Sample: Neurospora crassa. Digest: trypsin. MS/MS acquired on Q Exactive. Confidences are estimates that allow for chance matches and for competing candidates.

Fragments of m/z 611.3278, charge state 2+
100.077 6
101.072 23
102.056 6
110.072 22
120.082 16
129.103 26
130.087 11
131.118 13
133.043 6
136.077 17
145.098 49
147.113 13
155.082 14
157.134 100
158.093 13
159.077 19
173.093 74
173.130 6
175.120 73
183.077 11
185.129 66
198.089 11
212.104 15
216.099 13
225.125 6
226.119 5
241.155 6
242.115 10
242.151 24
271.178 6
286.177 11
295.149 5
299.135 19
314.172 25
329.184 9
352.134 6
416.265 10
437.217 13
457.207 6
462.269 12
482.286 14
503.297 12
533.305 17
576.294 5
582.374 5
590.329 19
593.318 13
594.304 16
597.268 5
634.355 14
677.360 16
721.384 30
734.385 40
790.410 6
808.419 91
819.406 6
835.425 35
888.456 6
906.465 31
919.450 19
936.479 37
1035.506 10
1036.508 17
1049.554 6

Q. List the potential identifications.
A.
1. TALQSSTASLSR, 99%

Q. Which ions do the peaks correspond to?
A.
175.120 → y1
462.269 → y4
533.305 → y5
634.355 → y6
721.384 → y7
808.419 → y8
936.479 → y9
1049.554 → y10
173.093 → b2
286.177 → b3
158.093 → y1-NH3
790.410 → y8-H2O
919.450 → y9-NH3
155.082 → b2-H2O
145.098 → a2
329.184 → int(LQS)
101.072 → Imm-Q

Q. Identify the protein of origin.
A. Conserved oligomeric Golgi complex subunit 5 (NCU05067, Q7RXB7), residues 294 to 305.

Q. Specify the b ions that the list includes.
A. b2 and b3.

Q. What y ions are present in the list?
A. y1, y4, y5, y6, y7, y8, y9 and y10.

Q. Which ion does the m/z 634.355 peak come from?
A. The identity of the m/z 634.355 peak is y6: the last 6 residues (TASLSR), charge 1+.